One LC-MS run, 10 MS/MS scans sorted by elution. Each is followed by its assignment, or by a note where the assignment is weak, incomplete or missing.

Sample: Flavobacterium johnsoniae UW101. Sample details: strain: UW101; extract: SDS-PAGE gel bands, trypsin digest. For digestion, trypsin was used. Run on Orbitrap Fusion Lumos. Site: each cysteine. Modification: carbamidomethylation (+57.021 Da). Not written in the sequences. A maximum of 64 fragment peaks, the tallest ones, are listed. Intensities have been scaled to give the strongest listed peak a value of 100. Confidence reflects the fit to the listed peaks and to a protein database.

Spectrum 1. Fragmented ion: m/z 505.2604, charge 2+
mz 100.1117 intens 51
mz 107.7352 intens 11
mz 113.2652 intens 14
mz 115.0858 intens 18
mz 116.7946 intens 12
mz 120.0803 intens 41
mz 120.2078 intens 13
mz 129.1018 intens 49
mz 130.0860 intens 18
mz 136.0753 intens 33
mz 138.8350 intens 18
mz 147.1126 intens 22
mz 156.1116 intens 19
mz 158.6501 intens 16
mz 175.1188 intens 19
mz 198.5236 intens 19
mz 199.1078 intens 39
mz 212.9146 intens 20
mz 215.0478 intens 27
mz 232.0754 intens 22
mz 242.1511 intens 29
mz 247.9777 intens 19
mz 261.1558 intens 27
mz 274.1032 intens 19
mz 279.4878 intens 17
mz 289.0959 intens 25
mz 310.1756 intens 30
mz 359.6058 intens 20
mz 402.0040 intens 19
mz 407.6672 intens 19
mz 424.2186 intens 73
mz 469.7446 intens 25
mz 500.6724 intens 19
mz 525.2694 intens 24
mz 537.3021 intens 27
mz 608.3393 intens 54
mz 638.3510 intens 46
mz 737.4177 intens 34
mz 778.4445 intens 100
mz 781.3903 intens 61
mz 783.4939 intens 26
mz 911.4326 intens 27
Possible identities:
* ACGLAIYGGK (very strong)
PTMs: only the fixed ones
Molecular formula: C44H72N12O13S
Explained intensity: 41%
Bonds covered: 8 of 9
Order not shown by the fragments: none
What each peak is: 129.1018 is y1-H2O, 130.0860 is y1-NH3, 136.0753 is Imm-Y, 147.1126 is y1, 232.0754 is b2, 242.1511 is int. GLA, 261.1558 is y3, 289.0959 is b3, 424.2186 is y4, 469.7446 is y9²⁺, 537.3021 is y5, 608.3393 is y6, 778.4445 is y8

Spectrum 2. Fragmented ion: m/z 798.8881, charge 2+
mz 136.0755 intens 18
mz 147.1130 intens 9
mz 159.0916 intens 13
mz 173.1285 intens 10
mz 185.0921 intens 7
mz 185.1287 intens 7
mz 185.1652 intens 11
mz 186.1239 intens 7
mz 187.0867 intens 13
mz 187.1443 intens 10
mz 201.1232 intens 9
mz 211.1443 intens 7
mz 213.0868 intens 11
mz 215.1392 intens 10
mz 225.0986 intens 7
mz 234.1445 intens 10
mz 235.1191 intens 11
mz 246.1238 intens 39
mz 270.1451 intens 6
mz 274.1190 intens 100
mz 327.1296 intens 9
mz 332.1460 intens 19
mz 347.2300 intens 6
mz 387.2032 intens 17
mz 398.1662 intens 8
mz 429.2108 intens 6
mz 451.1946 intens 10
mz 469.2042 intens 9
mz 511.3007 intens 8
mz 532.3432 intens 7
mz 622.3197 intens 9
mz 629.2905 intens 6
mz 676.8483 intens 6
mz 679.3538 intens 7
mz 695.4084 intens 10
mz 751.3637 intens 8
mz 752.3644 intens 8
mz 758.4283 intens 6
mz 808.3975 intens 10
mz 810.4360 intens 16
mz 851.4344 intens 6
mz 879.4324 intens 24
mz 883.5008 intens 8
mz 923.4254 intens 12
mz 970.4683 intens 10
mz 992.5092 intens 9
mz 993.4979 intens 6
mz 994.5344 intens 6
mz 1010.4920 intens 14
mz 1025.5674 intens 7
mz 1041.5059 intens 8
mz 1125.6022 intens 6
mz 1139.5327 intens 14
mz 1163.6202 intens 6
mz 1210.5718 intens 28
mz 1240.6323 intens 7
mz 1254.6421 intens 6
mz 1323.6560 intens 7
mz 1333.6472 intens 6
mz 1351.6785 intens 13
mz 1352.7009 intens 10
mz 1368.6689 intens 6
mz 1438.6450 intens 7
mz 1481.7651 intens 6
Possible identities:
* SWIAESNNILHPSE (strong)
PTMs: none
Molecular formula: C70H105N19O24
Explained intensity: 38%
Bonds covered: 6 of 13
Order not shown by the fragments: S1-W2, S6-L10, P12-E14
What each peak is: 159.0916 is Imm-W, 246.1238 is a2, 274.1190 is b2, 332.1460 is y3, 387.2032 is b3, 429.2108 is int. SNNI, 451.1946 is y4-H2O, 469.2042 is y4, 1010.4920 is y9, 1139.5327 is y10, 1210.5718 is y11, 1323.6560 is y12
Probably mixed in: ISIDHADGNLTDADIYLQDNQTGITHNLK, 4+, precursor 799.64. Ions: 147.1130 is y1, 201.1232 is b2, 511.3007 is y4, 883.5008 is y8, 923.4254 is b9, 1125.6022 is y10, 1240.6323 is y11, 1438.6450 is b14, 1481.7651 is y13

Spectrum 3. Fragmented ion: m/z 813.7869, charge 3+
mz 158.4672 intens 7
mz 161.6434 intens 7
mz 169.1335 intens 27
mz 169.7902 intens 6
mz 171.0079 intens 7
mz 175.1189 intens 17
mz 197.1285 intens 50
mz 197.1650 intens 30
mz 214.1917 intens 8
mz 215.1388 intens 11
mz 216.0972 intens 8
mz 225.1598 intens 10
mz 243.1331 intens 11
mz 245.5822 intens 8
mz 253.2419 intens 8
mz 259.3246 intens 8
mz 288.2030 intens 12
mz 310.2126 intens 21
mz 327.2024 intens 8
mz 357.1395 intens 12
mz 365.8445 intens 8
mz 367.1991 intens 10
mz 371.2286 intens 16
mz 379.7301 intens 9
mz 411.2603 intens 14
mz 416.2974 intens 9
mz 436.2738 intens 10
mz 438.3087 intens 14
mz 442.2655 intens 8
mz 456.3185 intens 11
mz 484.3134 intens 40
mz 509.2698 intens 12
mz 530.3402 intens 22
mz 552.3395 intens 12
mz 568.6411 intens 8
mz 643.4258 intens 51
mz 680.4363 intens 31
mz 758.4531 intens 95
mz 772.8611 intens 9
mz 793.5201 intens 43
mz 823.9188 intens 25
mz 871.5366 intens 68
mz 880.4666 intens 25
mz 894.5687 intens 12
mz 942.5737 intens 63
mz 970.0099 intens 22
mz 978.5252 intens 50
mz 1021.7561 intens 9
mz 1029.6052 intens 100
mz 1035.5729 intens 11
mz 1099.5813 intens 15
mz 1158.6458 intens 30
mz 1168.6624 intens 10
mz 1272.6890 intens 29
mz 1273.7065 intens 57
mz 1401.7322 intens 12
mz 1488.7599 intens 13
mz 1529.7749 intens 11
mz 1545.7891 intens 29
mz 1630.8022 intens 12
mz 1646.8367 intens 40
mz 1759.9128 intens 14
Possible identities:
* KIELPVITGSENESAIDINKLR (very strong)
PTMs: none
Molecular formula: C106H183N29O36
Explained intensity: 78%
Bonds covered: 19 of 21
Order not shown by the fragments: K1-I2, P5-V6
What each peak is: 169.1335 is int. PV-CO, 175.1189 is y1, 197.1285 is int. PV, 214.1917 is a2, 215.1388 is int. IT, 225.1598 is b2-NH3, 243.1331 is int. IE, 288.2030 is y2, 310.2126 is int. LPV, 371.2286 is b3, 379.7301 is y6²⁺, 411.2603 is int. PVIT, 416.2974 is y3, 436.2738 is y7²⁺, 456.3185 is a4, 484.3134 is b4, 530.3402 is y4, 643.4258 is y5, 680.4363 is b6, 758.4531 is y6, 793.5201 is b7, 823.9188 is y15²⁺, 871.5366 is y7, 880.4666 is y16²⁺, 894.5687 is b8, 942.5737 is y8, 970.0099 is y18-NH3²⁺, 978.5252 is y18²⁺, 1029.6052 is y9, 1099.5813 is y20²⁺, 1158.6458 is y10, 1272.6890 is y11, 1401.7322 is y12, 1488.7599 is y13, 1545.7891 is y14, 1646.8367 is y15, 1759.9128 is y16

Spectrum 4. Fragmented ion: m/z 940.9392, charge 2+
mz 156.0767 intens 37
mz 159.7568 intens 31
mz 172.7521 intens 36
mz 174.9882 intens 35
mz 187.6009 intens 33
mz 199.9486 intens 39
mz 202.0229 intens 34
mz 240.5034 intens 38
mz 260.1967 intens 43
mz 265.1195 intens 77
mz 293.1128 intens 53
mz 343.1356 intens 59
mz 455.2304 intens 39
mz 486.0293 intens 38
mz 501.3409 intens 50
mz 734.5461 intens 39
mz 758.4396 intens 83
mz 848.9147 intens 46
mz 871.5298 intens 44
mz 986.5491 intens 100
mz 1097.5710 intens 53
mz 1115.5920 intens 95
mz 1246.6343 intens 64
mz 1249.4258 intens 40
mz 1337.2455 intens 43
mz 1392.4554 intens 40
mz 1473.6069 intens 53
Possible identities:
* YENNNMEDLEQQLIK (very strong)
PTMs: none
Molecular formula: C79H125N21O30S
Explained intensity: 50%
Bonds covered: 8 of 14
Order not shown by the fragments: Y1-E2, E10-Q11, Q12-L13, I14-K15
What each peak is: 260.1967 is y2, 265.1195 is a2, 293.1128 is b2, 343.1356 is int. NNN, 501.3409 is y4, 758.4396 is y6, 871.5298 is y7, 986.5491 is y8, 1115.5920 is y9, 1246.6343 is y10

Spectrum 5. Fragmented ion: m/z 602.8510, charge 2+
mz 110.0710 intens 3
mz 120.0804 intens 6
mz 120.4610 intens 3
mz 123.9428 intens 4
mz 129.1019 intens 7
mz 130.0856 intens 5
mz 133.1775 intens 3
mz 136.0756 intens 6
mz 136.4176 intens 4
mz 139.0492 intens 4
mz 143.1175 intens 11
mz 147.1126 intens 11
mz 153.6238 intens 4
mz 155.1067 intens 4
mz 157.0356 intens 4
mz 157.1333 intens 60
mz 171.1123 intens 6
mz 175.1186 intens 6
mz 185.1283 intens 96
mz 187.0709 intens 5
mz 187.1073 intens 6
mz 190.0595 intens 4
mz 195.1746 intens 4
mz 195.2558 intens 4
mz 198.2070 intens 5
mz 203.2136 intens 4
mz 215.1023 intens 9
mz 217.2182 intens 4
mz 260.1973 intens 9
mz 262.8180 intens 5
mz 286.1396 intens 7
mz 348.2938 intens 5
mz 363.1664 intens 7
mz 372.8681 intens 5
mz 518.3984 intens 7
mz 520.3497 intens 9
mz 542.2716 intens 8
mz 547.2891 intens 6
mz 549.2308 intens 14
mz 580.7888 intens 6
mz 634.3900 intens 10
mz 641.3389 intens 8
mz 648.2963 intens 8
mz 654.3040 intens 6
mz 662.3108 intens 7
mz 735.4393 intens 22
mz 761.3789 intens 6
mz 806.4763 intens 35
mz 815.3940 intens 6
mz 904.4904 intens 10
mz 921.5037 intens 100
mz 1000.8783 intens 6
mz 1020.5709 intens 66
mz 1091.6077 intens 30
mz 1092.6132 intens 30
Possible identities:
* IAVDATNFILK (very strong)
PTMs: none
Molecular formula: C56H93N13O16
Explained intensity: 76%
Bonds covered: 9 of 10
Order not shown by the fragments: F8-I9
What each peak is: 120.0804 is Imm-F, 129.1019 is y1-H2O, 130.0856 is y1-NH3, 143.1175 is int. AV-CO, 147.1126 is y1, 157.1333 is a2, 171.1123 is int. AV, 185.1283 is b2, 187.0709 is int. DA, 187.1073 is int. VD-CO, 215.1023 is int. VD, 260.1973 is y2, 286.1396 is int. AVD, 363.1664 is int. TNF, 520.3497 is y4, 634.3900 is y5, 735.4393 is y6, 806.4763 is y7, 815.3940 is b8-NH3, 921.5037 is y8, 1020.5709 is y9, 1091.6077 is y10, 1092.6132 is y10 isotope

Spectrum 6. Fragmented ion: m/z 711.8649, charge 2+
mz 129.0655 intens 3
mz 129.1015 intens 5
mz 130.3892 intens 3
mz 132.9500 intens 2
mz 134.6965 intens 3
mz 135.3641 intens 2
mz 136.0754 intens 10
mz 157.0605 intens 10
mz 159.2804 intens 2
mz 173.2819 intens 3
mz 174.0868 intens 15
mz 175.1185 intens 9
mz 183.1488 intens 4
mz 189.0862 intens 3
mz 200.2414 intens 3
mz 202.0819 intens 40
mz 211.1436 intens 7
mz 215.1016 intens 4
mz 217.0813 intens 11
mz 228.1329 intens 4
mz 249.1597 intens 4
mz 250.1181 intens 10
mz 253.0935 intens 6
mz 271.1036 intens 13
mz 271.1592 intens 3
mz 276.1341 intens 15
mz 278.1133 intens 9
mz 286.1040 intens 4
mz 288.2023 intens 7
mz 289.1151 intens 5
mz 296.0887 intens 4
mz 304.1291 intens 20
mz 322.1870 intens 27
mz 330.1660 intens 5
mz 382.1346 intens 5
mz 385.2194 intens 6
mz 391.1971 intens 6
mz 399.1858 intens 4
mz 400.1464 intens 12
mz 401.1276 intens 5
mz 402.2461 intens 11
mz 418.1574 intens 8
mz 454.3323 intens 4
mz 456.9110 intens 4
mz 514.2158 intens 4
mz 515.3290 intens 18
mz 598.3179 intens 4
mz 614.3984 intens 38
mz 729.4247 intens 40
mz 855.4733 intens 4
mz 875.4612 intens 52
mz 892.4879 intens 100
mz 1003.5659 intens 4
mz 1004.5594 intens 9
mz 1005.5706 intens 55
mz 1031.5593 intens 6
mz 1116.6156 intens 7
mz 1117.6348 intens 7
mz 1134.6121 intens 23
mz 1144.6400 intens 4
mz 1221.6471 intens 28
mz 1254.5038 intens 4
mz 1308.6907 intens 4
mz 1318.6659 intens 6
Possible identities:
* NSSELYDVLNIR (very strong)
PTMs: none
Molecular formula: C61H99N17O22
Explained intensity: 70%
Bonds covered: 10 of 11
Order not shown by the fragments: N1-S2
What each peak is: 136.0754 is Imm-Y, 174.0868 is a2, 175.1185 is y1, 189.0862 is int. SE-CO, 202.0819 is b2, 215.1016 is int. DV, 217.0813 is int. SE, 228.1329 is int. LN, 271.1036 is b3-H2O, 288.2023 is y2, 289.1151 is b3, 330.1660 is int. SEL, 385.2194 is y3-NH3, 400.1464 is b4-H2O, 401.1276 is b4-NH3, 402.2461 is y3, 418.1574 is b4, 514.2158 is b5-NH3, 515.3290 is y4, 614.3984 is y5, 729.4247 is y6, 875.4612 is y7-NH3, 892.4879 is y7, 1005.5706 is y8, 1134.6121 is y9, 1221.6471 is y10

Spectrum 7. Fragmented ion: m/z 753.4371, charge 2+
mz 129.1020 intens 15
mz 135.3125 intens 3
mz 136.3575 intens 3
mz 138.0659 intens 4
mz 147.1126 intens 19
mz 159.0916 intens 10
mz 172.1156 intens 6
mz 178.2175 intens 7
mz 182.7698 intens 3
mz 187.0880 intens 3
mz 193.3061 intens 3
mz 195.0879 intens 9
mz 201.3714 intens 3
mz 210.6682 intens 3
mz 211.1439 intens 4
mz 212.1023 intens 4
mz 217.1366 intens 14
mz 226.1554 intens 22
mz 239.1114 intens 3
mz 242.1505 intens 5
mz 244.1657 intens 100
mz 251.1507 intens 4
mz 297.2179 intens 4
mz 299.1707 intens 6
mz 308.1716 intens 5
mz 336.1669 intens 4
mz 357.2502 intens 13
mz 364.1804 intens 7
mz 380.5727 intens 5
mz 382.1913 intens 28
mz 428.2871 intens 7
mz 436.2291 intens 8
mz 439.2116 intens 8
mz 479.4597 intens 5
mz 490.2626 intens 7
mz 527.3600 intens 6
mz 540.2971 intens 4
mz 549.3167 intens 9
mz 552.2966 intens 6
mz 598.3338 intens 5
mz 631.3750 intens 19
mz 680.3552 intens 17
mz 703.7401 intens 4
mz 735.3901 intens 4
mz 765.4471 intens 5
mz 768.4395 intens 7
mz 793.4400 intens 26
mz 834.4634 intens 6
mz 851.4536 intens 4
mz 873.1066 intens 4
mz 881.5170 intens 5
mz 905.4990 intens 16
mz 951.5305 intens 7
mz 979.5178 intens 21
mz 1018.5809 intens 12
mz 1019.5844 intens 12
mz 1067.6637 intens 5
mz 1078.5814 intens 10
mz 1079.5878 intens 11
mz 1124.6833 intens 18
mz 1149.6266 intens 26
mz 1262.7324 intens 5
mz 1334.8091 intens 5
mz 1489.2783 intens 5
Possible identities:
* MLHGLQIWVALPK (very strong)
PTMs: none
Molecular formula: C72H116N18O15S
Explained intensity: 74%
Bonds covered: 11 of 12
Order not shown by the fragments: M1-L2
What each peak is: 129.1020 is y1-H2O, 147.1126 is y1, 159.0916 is Imm-W, 195.0879 is int. HG, 211.1439 is int. LP, 217.1366 is a2, 226.1554 is y2-H2O, 242.1505 is int. LQ, 244.1657 is y2, 251.1507 is int. LH, 299.1707 is int. GLQ, 308.1716 is int. LHG, 357.2502 is y3, 364.1804 is b3-H2O, 382.1913 is b3, 428.2871 is y4, 436.2291 is int. HGLQ, 439.2116 is b4, 490.2626 is b8²⁺, 527.3600 is y5, 552.2966 is b5, 631.3750 is y11²⁺, 680.3552 is b6, 765.4471 is a7, 793.4400 is b7, 951.5305 is a8, 979.5178 is b8, 1067.6637 is y9, 1078.5814 is b9, 1079.5878 is b9 isotope, 1124.6833 is y10, 1149.6266 is b10

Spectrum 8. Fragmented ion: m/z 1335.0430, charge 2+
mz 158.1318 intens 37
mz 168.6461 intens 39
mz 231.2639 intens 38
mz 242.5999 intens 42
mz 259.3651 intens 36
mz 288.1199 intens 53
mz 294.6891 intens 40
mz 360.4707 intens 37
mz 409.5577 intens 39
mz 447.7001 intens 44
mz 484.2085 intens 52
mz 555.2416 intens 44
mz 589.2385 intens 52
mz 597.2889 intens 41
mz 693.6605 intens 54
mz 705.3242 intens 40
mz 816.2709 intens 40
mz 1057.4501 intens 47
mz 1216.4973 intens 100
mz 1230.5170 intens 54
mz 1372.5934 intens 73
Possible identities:
* DGLTDAYDNNAM(ox)GVCADLCASEYK (weak)
What each peak is: 288.1199 is int. TDA, 484.2085 is b5-H2O, 555.2416 is b6-H2O, 597.2889 is y5, 1216.4973 is y10, 1372.5934 is y12

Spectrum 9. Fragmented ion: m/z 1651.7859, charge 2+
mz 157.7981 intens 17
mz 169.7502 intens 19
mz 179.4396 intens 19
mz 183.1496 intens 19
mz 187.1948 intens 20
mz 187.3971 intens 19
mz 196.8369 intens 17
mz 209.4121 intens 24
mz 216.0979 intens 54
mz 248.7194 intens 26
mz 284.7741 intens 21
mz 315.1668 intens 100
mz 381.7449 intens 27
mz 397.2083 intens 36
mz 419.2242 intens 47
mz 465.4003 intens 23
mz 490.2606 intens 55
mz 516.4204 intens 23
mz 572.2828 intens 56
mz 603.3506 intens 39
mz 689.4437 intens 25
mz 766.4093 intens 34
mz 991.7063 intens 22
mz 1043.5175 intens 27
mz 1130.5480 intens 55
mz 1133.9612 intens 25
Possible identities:
* TNVWAPLADGSLNTTQM(ox)DQLSYNYLAGTNK (strong)
PTMs: oxidation on M17
Molecular formula: C143H220N38O50S
Explained intensity: 59%
Bonds covered: 9 of 29
Order not shown by the fragments: T1-N2, W4-A5, P6-L20, Y22-N23, G27-K30
What each peak is: 216.0979 is b2, 315.1668 is b3, 397.2083 is int. PLAD, 419.2242 is y4, 490.2606 is y5, 572.2828 is b5, 603.3506 is y6, 766.4093 is y7, 1043.5175 is y9, 1130.5480 is y10

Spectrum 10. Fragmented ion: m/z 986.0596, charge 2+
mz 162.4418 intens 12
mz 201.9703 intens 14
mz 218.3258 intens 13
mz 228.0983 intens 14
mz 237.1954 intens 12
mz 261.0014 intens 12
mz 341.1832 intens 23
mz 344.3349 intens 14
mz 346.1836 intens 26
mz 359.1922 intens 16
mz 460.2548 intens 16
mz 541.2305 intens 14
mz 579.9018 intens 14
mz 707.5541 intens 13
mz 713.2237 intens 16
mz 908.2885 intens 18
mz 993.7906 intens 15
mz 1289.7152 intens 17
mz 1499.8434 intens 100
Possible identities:
* GSTIIPLTLLTSISIDNGR (weak)
What each peak is: 228.0983 is b3-H2O, 341.1832 is b4-H2O, 346.1836 is y3, 359.1922 is b4, 1289.7152 is y12, 1499.8434 is y14